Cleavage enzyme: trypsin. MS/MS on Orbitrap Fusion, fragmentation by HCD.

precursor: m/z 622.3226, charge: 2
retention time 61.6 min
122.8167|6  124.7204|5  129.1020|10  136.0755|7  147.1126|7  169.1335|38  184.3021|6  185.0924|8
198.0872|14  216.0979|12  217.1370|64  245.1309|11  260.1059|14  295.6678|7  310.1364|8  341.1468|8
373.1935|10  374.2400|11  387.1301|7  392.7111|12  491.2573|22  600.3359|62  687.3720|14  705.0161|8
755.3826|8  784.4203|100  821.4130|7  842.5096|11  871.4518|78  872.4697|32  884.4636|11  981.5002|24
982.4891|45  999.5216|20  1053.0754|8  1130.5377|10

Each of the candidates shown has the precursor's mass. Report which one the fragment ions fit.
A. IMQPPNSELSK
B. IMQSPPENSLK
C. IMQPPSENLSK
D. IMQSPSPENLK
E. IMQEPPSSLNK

D - IMQSPSPENLK.

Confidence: 99%
Peak annotations: 147.1126 y1, 374.2400 y3, 600.3359 y5, 687.3720 y6, 784.4203 y7, 392.7111 y7²⁺, 871.4518 y8, 999.5216 y9, 1130.5377 y10, 245.1309 b2, 373.1935 b3, 129.1020 y1-H2O, 981.5002 y9-H2O, 982.4891 y9-NH3, 491.2573 y9-H2O²⁺, 217.1370 a2, 185.0924 internal-SP, 198.0872 internal-QS-H2O, 216.0979 internal-QS, 260.1059 internal-MQ, 341.1468 internal-PEN